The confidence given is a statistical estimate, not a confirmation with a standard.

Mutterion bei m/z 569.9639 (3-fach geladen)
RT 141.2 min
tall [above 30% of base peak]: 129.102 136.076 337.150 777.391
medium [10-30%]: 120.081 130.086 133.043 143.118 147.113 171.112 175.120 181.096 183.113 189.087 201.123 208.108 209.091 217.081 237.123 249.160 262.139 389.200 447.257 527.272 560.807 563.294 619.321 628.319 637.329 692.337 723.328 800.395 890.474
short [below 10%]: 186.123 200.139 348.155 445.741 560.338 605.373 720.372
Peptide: QPQVTTYIGC(+57.02)IGKDK, probability 0.99
Modifications: carbamidomethylation on C10
Formula: C74H122N20O24S
Calculated mass: 1706.8662 Da
Mass error: +2.2 ppm
Share of listed intensity explained: 77%
Bonds covered: 9 of 14
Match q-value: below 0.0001
Order not fixed by the main ion series: Q1-V4, G12-K13
Explained peaks: 147.113 is y1, 262.139 is y2, 447.257 is y4, 560.338 is y5, 720.372 is y6, 777.391 is y7, 389.200 is y7(2+), 890.474 is y8, 445.741 is y8(2+), 527.272 is y9(2+), 628.319 is y11(2+), 129.102 is y1-18, 130.086 is y1-17, 619.321 is y11-18(2+), 208.108 is b2-18, 209.091 is b2-17, 337.150 is b3-17, 637.329 is b6-18, 800.395 is b7-18, 143.118 is int. IG-28, 171.112 is int. IG, 183.113 is int. VT-18, 186.123 is int. GK, 201.123 is int. VT, 133.043 is imm(C(cam)), 136.076 is imm(Y)

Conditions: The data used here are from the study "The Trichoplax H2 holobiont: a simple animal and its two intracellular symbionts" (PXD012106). Material from Trichoplax sp. H2 was analysed. Conditions of this sample: material: whole animals. Digestion: trypsin. MS/MS on Q Exactive, fragmentation by HCD.